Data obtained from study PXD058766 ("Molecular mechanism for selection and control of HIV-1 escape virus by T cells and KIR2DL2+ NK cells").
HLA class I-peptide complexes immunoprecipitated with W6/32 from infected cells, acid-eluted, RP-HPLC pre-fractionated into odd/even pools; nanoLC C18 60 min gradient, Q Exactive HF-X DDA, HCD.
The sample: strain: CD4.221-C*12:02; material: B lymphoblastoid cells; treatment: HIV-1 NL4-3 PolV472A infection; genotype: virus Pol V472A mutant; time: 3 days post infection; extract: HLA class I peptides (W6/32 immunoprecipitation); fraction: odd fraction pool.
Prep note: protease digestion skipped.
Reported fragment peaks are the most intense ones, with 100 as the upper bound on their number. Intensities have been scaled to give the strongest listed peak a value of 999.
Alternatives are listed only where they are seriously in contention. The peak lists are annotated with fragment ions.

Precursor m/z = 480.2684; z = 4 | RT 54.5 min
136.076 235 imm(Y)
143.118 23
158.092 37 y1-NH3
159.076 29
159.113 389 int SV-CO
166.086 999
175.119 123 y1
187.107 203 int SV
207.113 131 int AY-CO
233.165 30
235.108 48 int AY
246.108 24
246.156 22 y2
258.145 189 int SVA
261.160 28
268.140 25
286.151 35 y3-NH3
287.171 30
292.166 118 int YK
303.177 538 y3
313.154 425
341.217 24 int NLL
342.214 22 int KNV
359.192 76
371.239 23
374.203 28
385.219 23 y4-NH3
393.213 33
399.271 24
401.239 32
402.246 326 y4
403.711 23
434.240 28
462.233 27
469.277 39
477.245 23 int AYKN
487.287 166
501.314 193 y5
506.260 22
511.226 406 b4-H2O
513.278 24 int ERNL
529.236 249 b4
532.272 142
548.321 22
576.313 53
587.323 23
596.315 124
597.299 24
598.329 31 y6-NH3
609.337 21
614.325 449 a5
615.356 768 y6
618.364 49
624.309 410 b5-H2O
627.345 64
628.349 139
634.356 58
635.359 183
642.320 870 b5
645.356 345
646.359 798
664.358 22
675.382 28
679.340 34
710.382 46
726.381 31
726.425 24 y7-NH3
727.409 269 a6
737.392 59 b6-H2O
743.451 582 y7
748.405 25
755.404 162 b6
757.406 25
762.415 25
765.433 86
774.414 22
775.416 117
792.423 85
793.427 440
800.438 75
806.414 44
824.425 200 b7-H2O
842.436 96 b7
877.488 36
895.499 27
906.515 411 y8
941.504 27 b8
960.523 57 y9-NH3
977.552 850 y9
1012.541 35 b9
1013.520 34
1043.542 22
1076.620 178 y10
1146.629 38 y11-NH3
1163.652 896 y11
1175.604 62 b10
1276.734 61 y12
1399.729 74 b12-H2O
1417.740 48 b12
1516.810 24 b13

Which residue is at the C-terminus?
Arginine, written R.

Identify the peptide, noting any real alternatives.
EERNLLSVAYKNVVGAR - 0.99

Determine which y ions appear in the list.
y1, y2, y3, y4, y5, y6, y7, y8, y9, y10, y11 and y12.